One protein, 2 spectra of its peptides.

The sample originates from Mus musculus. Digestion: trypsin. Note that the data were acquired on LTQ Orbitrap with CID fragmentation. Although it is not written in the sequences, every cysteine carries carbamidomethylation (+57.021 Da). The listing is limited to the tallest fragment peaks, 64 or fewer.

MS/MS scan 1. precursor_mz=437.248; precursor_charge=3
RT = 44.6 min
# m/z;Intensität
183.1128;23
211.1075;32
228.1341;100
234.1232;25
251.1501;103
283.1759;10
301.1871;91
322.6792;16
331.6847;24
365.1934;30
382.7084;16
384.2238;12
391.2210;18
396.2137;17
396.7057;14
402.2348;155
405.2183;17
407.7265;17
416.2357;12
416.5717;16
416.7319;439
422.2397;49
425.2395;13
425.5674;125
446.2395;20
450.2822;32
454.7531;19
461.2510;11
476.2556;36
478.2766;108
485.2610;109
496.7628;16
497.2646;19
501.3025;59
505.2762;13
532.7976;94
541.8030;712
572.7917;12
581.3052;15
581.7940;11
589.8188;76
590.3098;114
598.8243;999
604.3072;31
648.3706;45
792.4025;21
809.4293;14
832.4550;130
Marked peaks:
- 301.1871: y3
- 402.2348: y4
- 501.3025: y5
- 648.3706: y6
- 832.4550: y8
- 416.7319: y8^2+
- 485.2610: y9^2+
- 541.8030: y10^2+
- 598.8243: y11^2+
- 228.1341: b2
- 478.2766: b4
- 331.6847: b6^2+
- 809.4293: b7
- 405.2183: b7^2+
- 454.7531: b8^2+
- 505.2762: b9^2+
- 283.1759: y3-H2O
- 384.2238: y4-H2O
- 407.7265: y8-H2O^2+
- 476.2556: y9-H2O^2+
- 532.7976: y10-H2O^2+
- 589.8188: y11-H2O^2+
- 590.3098: y11-NH3^2+
- 211.1075: b2-NH3
- 461.2510: b4-NH3
- 322.6792: b6-H2O^2+
- 792.4025: b7-NH3
- 396.2137: b7-H2O^2+
- 396.7057: b7-NH3^2+
- 446.2395: b8-NH3^2+
- 496.7628: b9-NH3^2+
- 450.2822: a4
- 251.1501: int LH
- 365.1934: int NLH
- 497.2646: b9-NH3^2+ isotope
Peptide call: INLHPSFVTPGK
Match probability: 0.99

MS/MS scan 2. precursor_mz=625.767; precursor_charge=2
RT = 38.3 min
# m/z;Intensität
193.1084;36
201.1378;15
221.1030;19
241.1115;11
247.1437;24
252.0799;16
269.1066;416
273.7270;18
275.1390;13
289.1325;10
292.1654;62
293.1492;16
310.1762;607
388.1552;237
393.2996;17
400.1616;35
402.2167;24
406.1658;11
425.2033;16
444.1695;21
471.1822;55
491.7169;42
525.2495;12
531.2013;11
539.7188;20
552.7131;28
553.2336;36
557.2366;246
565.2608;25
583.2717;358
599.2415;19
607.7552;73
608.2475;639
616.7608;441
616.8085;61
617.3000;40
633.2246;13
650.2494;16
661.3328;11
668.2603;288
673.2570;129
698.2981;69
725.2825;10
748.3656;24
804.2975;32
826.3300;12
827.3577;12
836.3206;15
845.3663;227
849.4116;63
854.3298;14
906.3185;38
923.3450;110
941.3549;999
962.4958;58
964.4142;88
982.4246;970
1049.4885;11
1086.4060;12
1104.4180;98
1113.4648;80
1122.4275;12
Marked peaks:
- 310.1762: y2
- 425.2033: y3
- 583.2717: y5
- 698.2981: y6
- 845.3663: y7
- 982.4246: y8
- 491.7169: y8^2+
- 1113.4648: y9
- 557.2366: y9^2+
- 269.1066: b2
- 406.1658: b3
- 553.2336: b4
- 668.2603: b5
- 725.2825: b6
- 826.3300: b7
- 941.3549: b8
- 471.1822: b8^2+
- 1104.4180: b9
- 552.7131: b9^2+
- 292.1654: y2-H2O
- 293.1492: y2-NH3
- 565.2608: y5-H2O
- 827.3577: y7-H2O
- 964.4142: y8-H2O
- 388.1552: b3-H2O
- 650.2494: b5-H2O
- 923.3450: b8-H2O
- 1086.4060: b9-H2O
- 241.1115: a2
- 616.7608: precursor-H2O^2+
- 400.1616: int HFD
- 531.2013: int MHFD
Peptide call: HMHFDGTDYK
Match probability: 0.99

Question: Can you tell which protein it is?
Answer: Pro-epidermal growth factor (Egf, P01132).

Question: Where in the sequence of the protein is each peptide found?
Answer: INLHPSFVTPGK (289-300), HMHFDGTDYK (501-510).

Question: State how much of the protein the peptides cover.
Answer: A total of 22 of 1217 residues (2%).